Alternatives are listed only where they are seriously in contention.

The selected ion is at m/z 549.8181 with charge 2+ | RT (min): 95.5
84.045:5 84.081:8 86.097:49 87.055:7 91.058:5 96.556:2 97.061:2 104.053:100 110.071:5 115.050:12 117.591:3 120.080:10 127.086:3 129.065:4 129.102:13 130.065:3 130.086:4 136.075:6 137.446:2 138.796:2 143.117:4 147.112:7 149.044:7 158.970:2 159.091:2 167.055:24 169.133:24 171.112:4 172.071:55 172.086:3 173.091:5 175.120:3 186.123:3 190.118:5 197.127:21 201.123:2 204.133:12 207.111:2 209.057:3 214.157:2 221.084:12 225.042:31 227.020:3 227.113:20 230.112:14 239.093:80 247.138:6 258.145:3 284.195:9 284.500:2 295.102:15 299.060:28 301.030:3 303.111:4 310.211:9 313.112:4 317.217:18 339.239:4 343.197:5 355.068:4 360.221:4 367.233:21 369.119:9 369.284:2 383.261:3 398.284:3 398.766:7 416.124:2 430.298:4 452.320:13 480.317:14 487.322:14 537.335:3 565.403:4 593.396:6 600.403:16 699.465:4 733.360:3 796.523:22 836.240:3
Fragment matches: 147.112 [y1 +K], 204.133 [y2 +G], 317.217 [y3 +L], 430.298 [y4 +I], 487.322 [y5 +G], 600.403 [y6 +L], 699.465 [y7 +V], 796.523 [y8 +P], 398.766 [y8++], 115.050 [b1 +[Carbamyl]-A], 172.071 [b2 +G], 303.111 [b3 +M], 129.102 [y1-H2O], 130.086 [y1-NH3], 186.123 [y2-H2O], 87.055 [a1], 284.195 [int. LGI], 310.211 [int. PVL], 367.233 [int. PVLG], 383.261 [int. VLGI], 480.317 [int. PVLGI], 593.396 [int. PVLGIL], 84.081 [Imm-K-NH3], 86.097 [Imm-L/I], 104.053 [Imm-M]
Suggested sequence: [Carbamyl]-AGMPVLGILGK, fair, 80%
Neutral mass: 1097.622 Da

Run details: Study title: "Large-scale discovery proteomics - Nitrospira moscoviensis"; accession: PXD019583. The sample analysed here came from Nitrospira moscoviensis. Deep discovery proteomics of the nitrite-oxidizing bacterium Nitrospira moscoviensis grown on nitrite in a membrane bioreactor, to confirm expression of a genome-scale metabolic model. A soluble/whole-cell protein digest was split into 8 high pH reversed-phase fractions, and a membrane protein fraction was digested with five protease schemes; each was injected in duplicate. The proteins had been digested by trypsin. Run on Q Exactive.